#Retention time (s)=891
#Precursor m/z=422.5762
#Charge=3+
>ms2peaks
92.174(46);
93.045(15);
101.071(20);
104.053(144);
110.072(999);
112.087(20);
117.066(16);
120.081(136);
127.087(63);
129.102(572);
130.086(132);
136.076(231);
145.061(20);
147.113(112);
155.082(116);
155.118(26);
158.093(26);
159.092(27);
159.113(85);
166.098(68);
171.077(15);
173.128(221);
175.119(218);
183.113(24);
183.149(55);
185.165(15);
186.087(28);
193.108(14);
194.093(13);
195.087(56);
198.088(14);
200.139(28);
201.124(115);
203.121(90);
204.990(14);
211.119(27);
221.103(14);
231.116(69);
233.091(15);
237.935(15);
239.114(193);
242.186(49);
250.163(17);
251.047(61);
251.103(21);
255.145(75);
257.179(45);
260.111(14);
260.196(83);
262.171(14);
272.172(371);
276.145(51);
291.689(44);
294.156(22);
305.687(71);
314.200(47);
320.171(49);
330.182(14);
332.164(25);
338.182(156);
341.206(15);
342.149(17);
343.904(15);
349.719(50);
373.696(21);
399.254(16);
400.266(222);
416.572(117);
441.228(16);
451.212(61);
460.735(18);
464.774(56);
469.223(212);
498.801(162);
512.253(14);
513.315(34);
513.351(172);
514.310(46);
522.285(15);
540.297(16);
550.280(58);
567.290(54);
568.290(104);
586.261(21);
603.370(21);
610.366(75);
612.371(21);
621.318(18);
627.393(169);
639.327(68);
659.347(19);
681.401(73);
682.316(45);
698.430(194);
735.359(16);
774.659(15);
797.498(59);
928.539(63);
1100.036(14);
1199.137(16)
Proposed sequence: HTVMVANLKPR
P(correct): 99%
PTMs: none
Molecular formula: C55H96N18O14S
Calculated mass: 1264.7074 Da
Mass error: -0.5 ppm
Intensity explained: 64%
Source protein: Methionine--tRNA ligase (metG, B6EIY5)
Taxon: Aliivibrio salmonicida
Order not shown by the fragments: H1-T2
Annotation:
mz,ion
104.053,immonium M
110.072,immonium H
112.087,immonium R-NH3
158.093,y1-NH3
173.128,int(TV-CO)
175.119,y1
183.113,int(TV-H2O)
186.087,int(AN)
201.124,int(TV)
203.121,int(VM-CO)
211.119,a2
221.103,b2-H2O
231.116,int(VM)
239.114,b2
242.186,int(LK)
255.145,y2-NH3
257.179,y4^2+
272.172,y2
305.687,y5-NH3^2+
314.200,y5^2+
320.171,b6^2+
330.182,int(VMV)
332.164,int(TVM)
338.182,b3
341.206,y6-NH3^2+
349.719,y6^2+
399.254,y7^2+
400.266,y3
416.572,prec-H2O^3+
441.228,a4
451.212,b4-H2O
464.774,y8^2+
469.223,b4
513.351,y4
514.310,y9^2+
540.297,a5
550.280,b5-H2O
568.290,b5
610.366,y5-NH3
621.318,b6-H2O
627.393,y5
639.327,b6
681.401,y6-NH3
698.430,y6
735.359,b7-H2O
797.498,y7
928.539,y8

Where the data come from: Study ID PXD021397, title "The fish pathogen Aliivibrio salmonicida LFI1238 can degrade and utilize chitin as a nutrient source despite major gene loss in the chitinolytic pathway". Sample origin: Aliivibrio salmonicida LFI1238. Conditions of this sample: strain: LFI1238; medium: minimal medium with 1% beta-chitin as sole carbon source; time: mid-exponential phase. The digest was prepared with trypsin. Peptides were fragmented with HCD and the spectra were recorded on Q Exactive.